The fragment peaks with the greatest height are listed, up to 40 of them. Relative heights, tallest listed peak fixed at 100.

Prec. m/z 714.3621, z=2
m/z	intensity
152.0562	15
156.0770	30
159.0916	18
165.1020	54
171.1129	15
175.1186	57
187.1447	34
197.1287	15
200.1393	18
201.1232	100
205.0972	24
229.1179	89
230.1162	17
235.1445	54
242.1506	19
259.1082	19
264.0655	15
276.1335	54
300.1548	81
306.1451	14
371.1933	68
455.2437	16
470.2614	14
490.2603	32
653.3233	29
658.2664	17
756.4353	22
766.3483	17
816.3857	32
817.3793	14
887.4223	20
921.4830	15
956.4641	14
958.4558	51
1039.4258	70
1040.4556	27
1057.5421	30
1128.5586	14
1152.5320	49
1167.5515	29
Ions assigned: 171.1129 -> internal-AV, 201.1232 -> a2, 229.1179 -> b2, 242.1506 -> internal-AAV, 300.1548 -> b3, 306.1451 -> internal-AAY, 371.1933 -> b4, 470.2614 -> b5, 490.2603 -> y4, 653.3233 -> y5, 816.3857 -> y6, 887.4223 -> y7, 958.4558 -> y8, 1128.5586 -> y10
Possible peptides:
#1 DIAAVAAYYSQQK: 99%
PTMs: none
Elemental formula: C64H98N16O21
Matched intensity: 44%
Bonds covered: 8 of 12
Measured neutral mass: 1426.710 Da
Residues the ladder does not order: D1-I2, S10-K13

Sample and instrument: Species of origin: Cupriavidus metallidurans CH34. Experimental condition: medium: Tris-buffered mineral salt medium with sodium gluconate. Proteins were cut into peptides with trypsin. How were the spectra acquired? On Orbitrap Exploris 480, using HCD.